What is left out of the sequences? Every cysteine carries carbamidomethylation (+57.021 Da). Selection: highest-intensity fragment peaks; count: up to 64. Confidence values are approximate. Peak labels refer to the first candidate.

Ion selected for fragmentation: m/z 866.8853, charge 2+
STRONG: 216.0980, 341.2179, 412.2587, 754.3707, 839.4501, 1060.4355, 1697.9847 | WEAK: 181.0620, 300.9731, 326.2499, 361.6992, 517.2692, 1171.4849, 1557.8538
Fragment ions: {"b2": 216.10, "y3": 341.22, "y4": 412.26, "y10": 1060.44, "y11-NH3": 1171.48}
Peptide call: SQSELQSDDSEDAPPK
Estimated confidence: 90%
Calculated monoisotopic mass: 1731.7435 Da
Error: +7.2 ppm
Share of listed intensity explained: 47%
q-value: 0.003
Protein match: Protein unc-13 homolog C (UNC13C, A0A6J2B7B9)
Position in protein: 765-780
Organism: Zalophus californianus
Precursor neutral mass: 1731.756 Da
Order taken from the database: S1-Q2, S3-Q6, S7-D12, P14-K16

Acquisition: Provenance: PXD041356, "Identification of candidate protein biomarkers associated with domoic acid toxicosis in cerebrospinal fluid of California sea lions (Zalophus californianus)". Taxon: Zalophus californianus. Experimental condition: material: cerebrospinal fluid; setting: stranded animals in rehabilitation, collected post-mortem. The proteins were cleaved with trypsin. The instrument used was Orbitrap Fusion Lumos.